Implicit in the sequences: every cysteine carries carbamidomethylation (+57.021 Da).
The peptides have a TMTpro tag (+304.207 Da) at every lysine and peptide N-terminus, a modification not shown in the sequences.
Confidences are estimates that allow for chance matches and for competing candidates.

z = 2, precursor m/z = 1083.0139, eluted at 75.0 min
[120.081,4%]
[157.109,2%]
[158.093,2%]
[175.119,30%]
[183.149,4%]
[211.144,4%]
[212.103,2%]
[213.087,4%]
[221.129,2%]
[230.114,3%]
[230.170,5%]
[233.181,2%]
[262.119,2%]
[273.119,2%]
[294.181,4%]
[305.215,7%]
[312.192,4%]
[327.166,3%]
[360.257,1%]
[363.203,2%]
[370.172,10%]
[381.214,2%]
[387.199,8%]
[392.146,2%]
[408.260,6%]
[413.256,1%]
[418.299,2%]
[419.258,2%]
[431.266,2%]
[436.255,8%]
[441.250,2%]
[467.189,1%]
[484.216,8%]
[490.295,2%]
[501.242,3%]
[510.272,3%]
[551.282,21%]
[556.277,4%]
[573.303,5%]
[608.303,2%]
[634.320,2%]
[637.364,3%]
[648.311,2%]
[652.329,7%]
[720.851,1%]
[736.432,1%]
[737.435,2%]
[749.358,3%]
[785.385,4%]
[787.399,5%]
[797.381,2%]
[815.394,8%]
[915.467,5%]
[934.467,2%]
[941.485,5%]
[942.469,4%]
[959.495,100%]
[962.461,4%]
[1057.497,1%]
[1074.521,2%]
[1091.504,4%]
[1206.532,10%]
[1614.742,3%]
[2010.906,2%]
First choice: MDTYFEDPLTFNPDR (almost certain, 99%)
PTMs: only the fixed ones
Calculated mass: 2164.0108 Da
Precursor mass error: +1.1 ppm
Intensity explained: 83%
Bond coverage: 12 of 14
Residues whose order the peaks leave open: P8-L9, P13-D14
Annotated peaks: y1 at 175.119 | y3 at 387.199 | y4 at 501.242 | y5 at 648.311 | y6 at 749.358 | y8 at 959.495 | y9 at 1074.521 | y13 at 1614.742 | b1 at 436.255 | b2 at 551.282 | b3 at 652.329 | b4 at 815.394 | b5 at 962.461 | b6 at 1091.504 | b7 at 1206.532 | y1-18 at 157.109 | y1-17 at 158.093 | y2-17 at 273.119 | y3-17 at 370.172 | y4-17 at 484.216 | y8-18 at 941.485 | y8-17 at 942.469 | y9-17 at 1057.497 | b3-18 at 634.320 | b4-18 at 797.381 | a1 at 408.260 | a4 at 787.399 | a5 at 934.467 | int. PL-28 at 183.149 | int. PL at 211.144 | int. NP at 212.103 | int. DP at 213.087 | int. FN at 262.119 | int. PLT-18 at 294.181 | int. PLT at 312.192 | int. FED at 392.146 | int. PLTFN at 573.303 | imm(F) at 120.081 | intact tag at 305.215

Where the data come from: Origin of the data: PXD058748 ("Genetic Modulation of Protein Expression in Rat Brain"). The analysed material came from Rattus norvegicus. Sample details: material: whole brain. Protein cleavage by trypsin. How were the spectra acquired? On Orbitrap Fusion, using HCD.